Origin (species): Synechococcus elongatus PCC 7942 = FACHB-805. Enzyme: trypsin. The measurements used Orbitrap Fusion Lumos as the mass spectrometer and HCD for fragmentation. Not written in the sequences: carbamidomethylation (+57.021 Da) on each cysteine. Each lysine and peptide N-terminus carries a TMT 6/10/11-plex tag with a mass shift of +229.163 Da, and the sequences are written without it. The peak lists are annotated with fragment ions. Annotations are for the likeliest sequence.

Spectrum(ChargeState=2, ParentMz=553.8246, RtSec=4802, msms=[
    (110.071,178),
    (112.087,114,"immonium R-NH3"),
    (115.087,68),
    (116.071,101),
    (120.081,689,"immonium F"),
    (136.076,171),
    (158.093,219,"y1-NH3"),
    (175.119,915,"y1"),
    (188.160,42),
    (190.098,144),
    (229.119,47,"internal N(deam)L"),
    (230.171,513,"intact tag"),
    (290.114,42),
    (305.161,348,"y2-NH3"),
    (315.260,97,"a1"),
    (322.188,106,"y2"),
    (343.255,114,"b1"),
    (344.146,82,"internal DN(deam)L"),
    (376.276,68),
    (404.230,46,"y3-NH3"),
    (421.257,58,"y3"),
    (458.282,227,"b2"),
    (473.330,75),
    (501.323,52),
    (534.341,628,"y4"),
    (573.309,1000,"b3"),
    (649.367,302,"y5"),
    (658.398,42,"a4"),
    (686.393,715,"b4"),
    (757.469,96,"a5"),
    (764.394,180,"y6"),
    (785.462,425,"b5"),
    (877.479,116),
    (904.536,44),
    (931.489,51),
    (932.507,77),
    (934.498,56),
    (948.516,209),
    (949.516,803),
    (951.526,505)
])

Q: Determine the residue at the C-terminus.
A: R, arginine.

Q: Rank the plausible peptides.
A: LDN(deam)LVFR
Reliability: confident